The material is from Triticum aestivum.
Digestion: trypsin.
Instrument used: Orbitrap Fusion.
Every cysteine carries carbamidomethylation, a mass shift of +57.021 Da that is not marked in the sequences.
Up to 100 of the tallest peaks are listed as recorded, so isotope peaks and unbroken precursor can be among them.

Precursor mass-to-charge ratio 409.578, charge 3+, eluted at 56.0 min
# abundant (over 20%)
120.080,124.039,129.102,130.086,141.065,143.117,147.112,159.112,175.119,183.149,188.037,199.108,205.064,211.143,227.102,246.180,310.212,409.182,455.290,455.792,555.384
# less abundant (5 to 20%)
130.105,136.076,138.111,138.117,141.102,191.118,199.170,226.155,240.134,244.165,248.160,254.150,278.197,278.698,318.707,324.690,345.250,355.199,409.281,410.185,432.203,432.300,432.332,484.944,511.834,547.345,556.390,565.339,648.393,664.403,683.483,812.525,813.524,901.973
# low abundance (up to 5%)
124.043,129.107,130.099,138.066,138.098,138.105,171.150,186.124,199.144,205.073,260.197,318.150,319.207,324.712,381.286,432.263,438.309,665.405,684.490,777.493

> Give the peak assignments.
y1: 147.112
y2: 246.180
y3: 345.250
y5: 555.384
y5^2: 278.197
y6: 683.483
y7: 812.525
y8^2: 455.290
y9^2: 511.834
b2: 205.064
b3: 318.150
y1-18: 129.102
y1-17: 130.086
b2-64: 141.065
b3-64: 254.150
internal PIV: 310.212
internal PEK: 355.199
internal PIVV: 409.281
internal KPIV: 438.309
internal PEKPIV: 664.403
y5^2 13C: 278.698
y8^2 13C: 455.792
y5 13C: 556.390
internal PEKPIV 13C: 665.405
y6 13C: 684.490
y7 13C: 813.524

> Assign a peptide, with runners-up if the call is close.
1. GM[+15.9949]LPEKPIVVK 0.99

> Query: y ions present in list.
y1, y2, y3, y5, y6, y7, y8 and y9.

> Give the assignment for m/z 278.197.
At m/z 278.197 the ion is y5^2, which denotes the last 5 residues (PIVVK), charge 2+.

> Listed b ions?
b2 and b3.

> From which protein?
Large ribosomal subunit protein uL15/eL18 domain-containing protein (CFC21_022506, A0A9R1EBU4), residues 112 to 122 (not unique: other genes encoding it, 2).